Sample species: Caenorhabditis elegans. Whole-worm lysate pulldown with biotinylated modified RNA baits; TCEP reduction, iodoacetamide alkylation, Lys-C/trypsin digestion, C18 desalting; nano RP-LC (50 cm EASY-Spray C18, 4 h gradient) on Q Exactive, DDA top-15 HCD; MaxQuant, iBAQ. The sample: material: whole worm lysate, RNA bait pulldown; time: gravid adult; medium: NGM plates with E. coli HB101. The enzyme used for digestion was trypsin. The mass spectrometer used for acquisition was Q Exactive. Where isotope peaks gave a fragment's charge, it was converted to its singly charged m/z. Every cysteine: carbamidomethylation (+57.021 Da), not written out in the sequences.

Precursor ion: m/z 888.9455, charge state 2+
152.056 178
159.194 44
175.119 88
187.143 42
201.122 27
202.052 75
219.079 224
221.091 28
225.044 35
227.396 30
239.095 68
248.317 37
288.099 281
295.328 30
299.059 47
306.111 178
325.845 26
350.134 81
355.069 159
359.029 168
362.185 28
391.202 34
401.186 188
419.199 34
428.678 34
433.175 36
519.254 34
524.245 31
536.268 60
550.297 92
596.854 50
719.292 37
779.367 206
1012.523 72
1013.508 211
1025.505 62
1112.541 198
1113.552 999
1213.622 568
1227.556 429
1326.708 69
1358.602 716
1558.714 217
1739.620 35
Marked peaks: y1 175.119 | y4 524.245 | y9 1013.508 | y11 1213.622 | y12 1326.708 | b2 221.091 | b3 350.134 | b4-H2O 433.175
Candidates:
  YGETLVTGFATIYGQ[Deamidated]R (0.80)
Measured neutral mass: 1775.876 Da